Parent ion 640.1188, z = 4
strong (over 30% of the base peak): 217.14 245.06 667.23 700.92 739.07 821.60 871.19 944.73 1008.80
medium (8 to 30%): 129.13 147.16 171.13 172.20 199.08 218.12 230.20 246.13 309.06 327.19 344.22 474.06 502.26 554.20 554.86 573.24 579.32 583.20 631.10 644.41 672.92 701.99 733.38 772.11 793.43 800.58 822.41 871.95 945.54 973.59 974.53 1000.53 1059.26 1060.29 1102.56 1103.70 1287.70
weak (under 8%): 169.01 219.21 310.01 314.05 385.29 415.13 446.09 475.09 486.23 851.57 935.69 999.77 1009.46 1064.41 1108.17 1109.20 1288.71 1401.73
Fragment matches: 147.16 (y1 +K); 1102.56 (y10); 1287.70 (y12 +GK); 644.41 (y12^2+); 700.92 (y13^2+ +I); 871.19 (y17^2+); 944.73 (y18^2+ +F); 1008.80 (y19^2+ +Q); 672.92 (y19^3+); 1059.26 (y20^2+ +T); 739.07 (y21^3+ +P); 772.11 (y22^3+ +V); 245.06 (b2 +ML); 344.22 (b3 +V); 579.32 (b11^2+); 129.13 (y1-H2O); 230.20 (y2-H2O); 935.69 (y18-H2O^2+); 999.77 (y19-H2O^2+); 217.14 (a2); 793.43 (y15^2+ or b15^2+); 821.60 (y16^2+ or b16^2+); 973.59 (y9 or b9); 1103.70 (y10 isotope); 1288.71 (y12 isotope)
Rank 1: MLVPTQFVGAIIGKEGATIRNITK (almost certain)

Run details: Source species: Xenopus laevis. enzyme=trypsin. The fragmentation method was HCD, and the measurements were made on Orbitrap Fusion. MS2 resolution: low (0.5 m/z tolerance).